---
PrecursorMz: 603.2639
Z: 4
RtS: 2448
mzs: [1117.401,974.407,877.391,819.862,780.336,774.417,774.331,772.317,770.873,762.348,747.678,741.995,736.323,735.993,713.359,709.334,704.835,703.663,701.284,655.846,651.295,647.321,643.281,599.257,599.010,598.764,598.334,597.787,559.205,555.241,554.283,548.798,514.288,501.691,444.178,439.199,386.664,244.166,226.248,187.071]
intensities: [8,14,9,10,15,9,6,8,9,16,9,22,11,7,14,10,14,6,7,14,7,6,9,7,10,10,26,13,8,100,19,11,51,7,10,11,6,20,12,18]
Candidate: ADQRGDEDDDVS(ph)PRPFGTQPK
Reliability: 99%
Molecular formula: C96H149N30O41P; Calculated mass: 2409.0234 Da; Cleavages seen: 11 of 20; Observed mass: 2409.026 Da; Order taken from the database: Q3-D6, P13-R14, P15-Q19, P20-K21
Matched peaks: b2 (187.07); y2 (244.17); b7 2+ (386.66); b8 2+ (444.18); b9 2+ (501.69); y9 2+ (514.29); y10-H3PO4 2+ (548.80); b10 2+ (559.21); y10 2+ (597.79); y11-H3PO4 2+ (598.33); parent-H2O 4+ (598.76); parent-NH3 4+ (599.01); parent-NH3 4+ M+1 (599.26); b6 (643.28); y11 2+ (647.32); y12-H3PO4 2+ (655.85); y12 2+ (704.84); y13-H3PO4 2+ (713.36); y19 3+ (742.00); y13 2+ (762.35); y14-H3PO4 2+ (770.87); b7 (772.32); y7 (774.42); y20 3+ (780.34); y14 2+ (819.86); b10 (1117.40)

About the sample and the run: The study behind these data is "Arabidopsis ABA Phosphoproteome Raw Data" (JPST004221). The specimen is from Arabidopsis thaliana. Experimental condition: strain: Col-0; genotype: wild type; material: shoot; treatment: abscisic acid (ABA); dose: 50 µM; time: 90 min; extract: phosphopeptide enrichment (HAMMOC). Peptides were produced with trypsin as the protease. Which instrument and fragmentation? Q Exactive and HCD.